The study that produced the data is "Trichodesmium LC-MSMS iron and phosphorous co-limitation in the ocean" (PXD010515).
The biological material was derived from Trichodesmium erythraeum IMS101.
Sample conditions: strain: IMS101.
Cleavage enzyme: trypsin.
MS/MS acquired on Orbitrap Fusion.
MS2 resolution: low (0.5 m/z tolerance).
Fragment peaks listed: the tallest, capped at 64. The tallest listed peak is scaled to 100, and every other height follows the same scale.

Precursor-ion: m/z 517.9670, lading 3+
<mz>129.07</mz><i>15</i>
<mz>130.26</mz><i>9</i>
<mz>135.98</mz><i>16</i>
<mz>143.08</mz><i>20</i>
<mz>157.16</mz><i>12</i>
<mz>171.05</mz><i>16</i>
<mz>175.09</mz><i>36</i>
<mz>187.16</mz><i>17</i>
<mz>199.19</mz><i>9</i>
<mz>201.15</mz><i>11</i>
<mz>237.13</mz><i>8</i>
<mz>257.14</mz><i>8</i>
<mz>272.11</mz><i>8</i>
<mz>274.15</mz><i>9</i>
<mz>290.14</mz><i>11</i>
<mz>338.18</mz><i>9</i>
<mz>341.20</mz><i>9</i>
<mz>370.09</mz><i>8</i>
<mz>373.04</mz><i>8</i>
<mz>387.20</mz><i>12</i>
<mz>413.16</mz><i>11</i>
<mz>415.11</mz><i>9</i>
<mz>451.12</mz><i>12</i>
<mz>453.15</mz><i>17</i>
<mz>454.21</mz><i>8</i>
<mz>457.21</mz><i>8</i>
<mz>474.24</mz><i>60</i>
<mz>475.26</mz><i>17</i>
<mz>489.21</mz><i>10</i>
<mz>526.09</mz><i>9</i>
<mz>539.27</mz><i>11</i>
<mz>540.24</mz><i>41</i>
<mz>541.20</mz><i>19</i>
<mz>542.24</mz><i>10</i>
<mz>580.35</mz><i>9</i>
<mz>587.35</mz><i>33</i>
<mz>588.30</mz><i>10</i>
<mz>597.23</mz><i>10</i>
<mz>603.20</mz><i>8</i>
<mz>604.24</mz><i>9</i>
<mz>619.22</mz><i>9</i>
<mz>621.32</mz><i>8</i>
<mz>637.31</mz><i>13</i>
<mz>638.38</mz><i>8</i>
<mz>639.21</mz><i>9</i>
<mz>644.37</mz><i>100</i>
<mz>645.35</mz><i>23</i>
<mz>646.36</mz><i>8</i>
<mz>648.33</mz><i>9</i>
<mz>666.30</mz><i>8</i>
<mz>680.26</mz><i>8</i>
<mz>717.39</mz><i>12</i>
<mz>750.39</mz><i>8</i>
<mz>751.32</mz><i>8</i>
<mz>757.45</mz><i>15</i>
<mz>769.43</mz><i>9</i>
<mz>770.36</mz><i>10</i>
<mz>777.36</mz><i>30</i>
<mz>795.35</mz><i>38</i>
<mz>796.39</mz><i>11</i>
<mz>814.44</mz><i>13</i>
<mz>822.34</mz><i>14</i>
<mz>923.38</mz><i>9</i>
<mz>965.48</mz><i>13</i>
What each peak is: y6 (644.37); y4 (474.24); b11 2+ (540.24); b8 (795.35); y1 (175.09); y5 (587.35); b8-H2O (777.36); y6 isotope (645.35); y4 isotope (475.26); y7 (757.45); b6 (637.31); b10 (965.48); y8 (814.44); y3 (387.20); b8 isotope (796.39); y5 isotope (588.30); y2 (274.15); b3 (338.18); b5 (580.35); b2 (237.13); b14-H2O 2+ (680.26); y2-NH3 (257.14); y4-NH3 (457.21)
Hits:
#1 VHTLEGTGLGLSIVR (prob. 99%)
Modifications: none | Matched intensity: 54% | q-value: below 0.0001 | Protein match: histidine kinase (Tery_1470, Q115R4)